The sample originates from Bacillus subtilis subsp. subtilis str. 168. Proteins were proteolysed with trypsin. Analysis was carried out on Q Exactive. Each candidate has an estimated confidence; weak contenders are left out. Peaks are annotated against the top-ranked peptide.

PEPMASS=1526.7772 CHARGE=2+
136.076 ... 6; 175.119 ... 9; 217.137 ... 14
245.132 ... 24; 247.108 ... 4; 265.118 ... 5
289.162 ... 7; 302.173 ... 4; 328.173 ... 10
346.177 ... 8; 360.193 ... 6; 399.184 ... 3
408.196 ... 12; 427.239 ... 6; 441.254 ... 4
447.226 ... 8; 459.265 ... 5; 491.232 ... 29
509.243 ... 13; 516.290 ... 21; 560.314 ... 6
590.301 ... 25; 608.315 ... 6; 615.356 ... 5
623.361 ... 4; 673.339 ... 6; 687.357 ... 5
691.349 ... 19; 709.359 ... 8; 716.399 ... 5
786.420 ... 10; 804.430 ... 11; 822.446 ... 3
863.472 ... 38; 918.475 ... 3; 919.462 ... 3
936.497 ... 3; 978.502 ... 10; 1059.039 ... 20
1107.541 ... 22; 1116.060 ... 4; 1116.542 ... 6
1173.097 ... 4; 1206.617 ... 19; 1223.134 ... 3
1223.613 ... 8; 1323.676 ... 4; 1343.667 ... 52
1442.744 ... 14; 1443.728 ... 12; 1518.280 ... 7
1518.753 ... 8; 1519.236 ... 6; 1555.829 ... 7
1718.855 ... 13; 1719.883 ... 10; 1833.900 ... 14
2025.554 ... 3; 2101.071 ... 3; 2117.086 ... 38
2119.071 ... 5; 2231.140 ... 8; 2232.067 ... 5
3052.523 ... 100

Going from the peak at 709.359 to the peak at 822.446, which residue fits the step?
Gap: 113.087 | Match: leucine or isoleucine (L/I) | Residue mass: 113.084

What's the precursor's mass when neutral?
(m/z − 1.00728) × 2 = 3051.540 Da.

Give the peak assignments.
[(175.119, "y_1 +R"), (289.162, "y_2 +N"), (459.265, "y_4 +GL"), (516.290, "y_5 +G"), (615.356, "y_6 +V"), (716.399, "y_7 +T"), (863.472, "y_8 +F"), (978.502, "y_9 +D"), (1107.541, "y_10 +E"), (1206.617, "y_11 +V"), (1343.667, "y_12 +H"), (1442.744, "y_13 +V"), (1555.829, "y_14 +I"), (1718.855, "y_15 +Y"), (1833.900, "y_16 +D"), (2117.086, "y_19 +PSV"), (1059.039, "y_19 2+"), (2231.140, "y_20 +N"), (1116.060, "y_20 2+"), (1223.134, "y_22 2+ +TL"), (245.132, "b_2 +MI"), (408.196, "b_3 +Y"), (509.243, "b_4 +T"), (608.315, "b_5 +V"), (709.359, "b_6 +T"), (822.446, "b_7 +L"), (936.497, "b_8 +N"), (441.254, "y_4-H2O"), (491.232, "b_4-H2O"), (590.301, "b_5-H2O"), (691.349, "b_6-H2O"), (804.430, "b_7-H2O"), (918.475, "b_8-H2O"), (919.462, "b_8-NH3"), (217.137, "a_2"), (1518.280, "precursor-NH3 2+"), (247.108, "internal-YT-H2O"), (265.118, "internal-YT"), (302.173, "internal-TVT"), (136.076, "imm Y")]

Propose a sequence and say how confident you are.
MIYTVTLNPSVDYIVHVEDFTVGGLNR
Estimated probability: 99%

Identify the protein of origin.
1-phosphofructokinase (fruK, O31714), residues 1 to 27.

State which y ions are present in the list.
y1, y2, y4, y5, y6, y7, y8, y9, y10, y11, y12, y13, y14, y15, y16, y19, y20 and y22.

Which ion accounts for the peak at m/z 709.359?
m/z 709.359 is b_6: the first 6 residues (MIYTVT), charge 1+.

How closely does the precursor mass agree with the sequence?
The deviation from the calculated m/z of 1526.7761 is +0.7 ppm.